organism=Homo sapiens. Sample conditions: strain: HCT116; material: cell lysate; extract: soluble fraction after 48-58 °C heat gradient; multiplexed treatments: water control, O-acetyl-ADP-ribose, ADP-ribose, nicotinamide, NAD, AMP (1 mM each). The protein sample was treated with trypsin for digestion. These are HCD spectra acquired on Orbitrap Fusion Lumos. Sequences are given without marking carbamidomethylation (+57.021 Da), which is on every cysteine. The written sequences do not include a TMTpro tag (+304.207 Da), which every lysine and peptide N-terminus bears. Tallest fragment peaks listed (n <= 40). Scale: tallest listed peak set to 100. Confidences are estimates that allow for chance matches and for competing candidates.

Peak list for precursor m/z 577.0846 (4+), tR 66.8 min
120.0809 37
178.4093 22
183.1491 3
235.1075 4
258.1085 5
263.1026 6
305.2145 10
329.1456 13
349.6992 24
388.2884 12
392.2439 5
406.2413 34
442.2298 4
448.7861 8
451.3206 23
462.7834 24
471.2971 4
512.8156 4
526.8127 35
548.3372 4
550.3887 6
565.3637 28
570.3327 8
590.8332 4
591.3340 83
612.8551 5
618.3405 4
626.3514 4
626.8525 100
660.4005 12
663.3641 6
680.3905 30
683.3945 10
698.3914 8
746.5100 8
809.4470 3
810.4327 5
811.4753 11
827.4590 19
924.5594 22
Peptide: QHQLIQEALIFDNK
Confidence: 98%
Calculated monoisotopic mass: 2304.3087 Da; Precursor error: +0.3 ppm; Bonds covered: 12 of 13; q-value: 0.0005; From protein: Alpha-actinin-4 (ACTN4, O43707); Protein positions: 710-723; Species: Homo sapiens; Cleavage: one end was not made by the enzyme; Residues whose order the peaks leave open: Q1-H2
Explained peaks: y1 +K = 451.32; y2 +N = 565.36; y3 +D = 680.39; y4 +F = 827.46; b2 +QH = 570.33; b3 +Q = 698.39; b3++ = 349.70; b4 +L = 811.48; b4++ = 406.24; b5 +I = 924.56; b5++ = 462.78; b6++ +Q = 526.81; b7++ +E = 591.33; b8++ +A = 626.85; b9++ +L = 683.39; y2-NH3 = 548.34; y3-NH3 = 663.36; y4-H2O = 809.45; y4-NH3 = 810.43; b8-NH3++ = 618.34; internal-FD-CO = 235.11; internal-QE = 258.11; internal-FD = 263.10; internal-QEA = 329.15; internal-IQEA = 442.23; immonium F = 120.08; whole tag = 305.21